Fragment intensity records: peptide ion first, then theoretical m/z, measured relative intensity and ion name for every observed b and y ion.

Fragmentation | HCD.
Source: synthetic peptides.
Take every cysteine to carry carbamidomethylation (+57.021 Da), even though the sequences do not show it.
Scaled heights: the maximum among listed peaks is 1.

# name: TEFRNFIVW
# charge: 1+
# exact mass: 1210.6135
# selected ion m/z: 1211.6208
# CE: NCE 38
# m/e | Rel. Int. | Annotation
205.097 | 0.090 | y1
231.098 | 0.710 | b2
378.166 | 0.180 | b3
534.267 | 0.450 | b4
648.310 | 0.220 | b5
678.361 | 0.050 | y5
834.462 | 0.070 | y6
908.462 | 0.230 | b7
981.531 | 1.000 | y7
1007.531 | 0.130 | b8
1110.573 | 0.050 | y8
$$$$

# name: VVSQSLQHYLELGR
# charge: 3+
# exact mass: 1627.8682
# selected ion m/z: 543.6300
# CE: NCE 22
# m/e | Rel. Int. | Annotation
199.144 | 0.190 | b2
286.176 | 0.010 | b3
474.267 | 0.010 | y4
564.812 | 0.010 | y9^2+
608.328 | 0.060 | y10^2+
672.357 | 0.030 | y11^2+
715.873 | 1.000 | y12^2+
765.407 | 0.080 | y13^2+
$$$$

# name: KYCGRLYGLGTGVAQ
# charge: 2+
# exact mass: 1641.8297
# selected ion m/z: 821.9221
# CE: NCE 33
# m/e | Rel. Int. | Annotation
147.076 | 1.000 | y1
218.114 | 0.550 | y2
292.166 | 0.050 | b2
374.203 | 0.110 | y4
556.289 | 0.100 | b9^2+
584.800 | 0.070 | b10^2+
635.324 | 0.830 | b11^2+
663.835 | 0.430 | b12^2+
665.319 | 0.070 | b5
713.369 | 0.390 | b13^2+
748.888 | 0.290 | b14^2+
778.403 | 0.060 | b6
941.466 | 0.090 | b7
998.488 | 0.070 | b8
1111.572 | 0.090 | b9
1168.593 | 0.070 | b10
1191.648 | 0.040 | y12
1269.641 | 0.330 | b11
1326.662 | 0.090 | b12
1351.679 | 0.080 | y13
1425.731 | 0.060 | b13
1496.768 | 0.060 | b14
1514.742 | 0.060 | y14
$$$$

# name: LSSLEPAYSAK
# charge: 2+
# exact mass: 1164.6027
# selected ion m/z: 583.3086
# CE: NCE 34
# m/e | Rel. Int. | Annotation
147.113 | 0.200 | y1
201.123 | 0.290 | b2
218.150 | 0.050 | y2
270.145 | 0.290 | y5^2+
288.155 | 0.070 | b3
305.182 | 0.140 | y3
318.671 | 0.060 | y6^2+
468.245 | 0.100 | y4
539.282 | 0.050 | y5
636.335 | 1.000 | y6
765.378 | 0.240 | y7
878.462 | 0.110 | y8
965.494 | 0.320 | y9
1019.504 | 0.010 | b10
1052.526 | 0.230 | y10
$$$$

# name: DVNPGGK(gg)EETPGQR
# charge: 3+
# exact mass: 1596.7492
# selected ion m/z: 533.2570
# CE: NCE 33
# m/e | Rel. Int. | Annotation
175.119 | 0.070 | y1
215.103 | 0.290 | b2
229.130 | 0.200 | y4^2+
279.653 | 0.010 | y5^2+
303.178 | 0.010 | y2
329.146 | 0.090 | b3
360.199 | 0.100 | y3
457.252 | 0.770 | y4
529.765 | 0.050 | y8^2+
558.299 | 0.230 | y5
586.786 | 0.060 | y10^2+
635.313 | 1.000 | y11^2+
687.342 | 0.190 | y6
692.334 | 0.100 | y12^2+
712.326 | 0.090 | b13^2+
816.385 | 0.240 | y7
1058.522 | 0.030 | y8
1115.544 | 0.060 | y9
1172.565 | 0.080 | y10
$$$$

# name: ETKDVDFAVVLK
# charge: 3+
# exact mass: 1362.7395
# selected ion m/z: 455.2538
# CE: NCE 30
# m/e | Rel. Int. | Annotation
147.113 | 0.460 | y1
229.670 | 0.070 | y4^2+
260.197 | 0.840 | y2
265.189 | 0.020 | y5^2+
338.723 | 0.090 | y6^2+
359.265 | 0.740 | y3
458.334 | 1.000 | y4
474.219 | 0.060 | b4
529.371 | 0.980 | y5
567.332 | 0.050 | y10^2+
573.288 | 0.070 | b5
676.439 | 0.380 | y6
688.315 | 0.350 | b6
791.466 | 0.080 | y7
835.383 | 0.060 | b7
1005.562 | 0.020 | y9
$$$$

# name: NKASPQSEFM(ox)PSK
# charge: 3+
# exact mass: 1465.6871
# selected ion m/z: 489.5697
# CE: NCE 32
# m/e | Rel. Int. | Annotation
147.113 | 0.140 | y1
234.145 | 0.110 | y2
249.637 | 0.030 | b5^2+
313.154 | 0.090 | y5^2+
313.666 | 0.050 | b6^2+
314.182 | 0.380 | b3
331.198 | 1.000 | y3
357.182 | 0.030 | b7^2+
401.214 | 0.960 | b4
478.233 | 0.220 | y4
498.267 | 0.110 | b5
533.747 | 0.050 | y9^2+
625.301 | 0.540 | y5
626.326 | 0.300 | b6
713.358 | 0.070 | b7
754.344 | 0.190 | y6
841.376 | 0.520 | y7
969.435 | 0.020 | y8
$$$$

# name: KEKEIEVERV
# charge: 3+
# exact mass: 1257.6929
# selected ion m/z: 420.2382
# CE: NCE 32
# m/e | Rel. Int. | Annotation
118.086 | 0.010 | y1
251.653 | 0.020 | y4^2+
258.145 | 0.120 | b2
274.187 | 0.190 | y2
314.687 | 0.010 | b5^2+
379.208 | 0.010 | b6^2+
386.240 | 0.030 | b3
403.230 | 0.870 | y3
501.285 | 0.050 | y8^2+
502.298 | 1.000 | y4
515.282 | 0.090 | b4
565.806 | 0.020 | y9^2+
628.366 | 0.040 | b5
631.341 | 0.820 | y5
744.425 | 0.180 | y6
757.409 | 0.040 | b6
873.468 | 0.160 | y7
$$$$

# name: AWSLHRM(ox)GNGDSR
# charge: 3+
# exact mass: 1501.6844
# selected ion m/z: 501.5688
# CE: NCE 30
# m/e | Rel. Int. | Annotation
175.119 | 0.060 | y1
258.124 | 0.270 | b2
262.151 | 0.780 | y2
345.156 | 0.060 | b3
434.199 | 0.030 | y4
454.704 | 0.090 | y8^2+
478.232 | 0.090 | b8^2+
523.233 | 0.230 | y9^2+
579.775 | 0.160 | y10^2+
605.264 | 0.050 | y6
621.278 | 0.100 | b11^2+
623.291 | 1.000 | y11^2+
716.331 | 0.060 | y12^2+
$$$$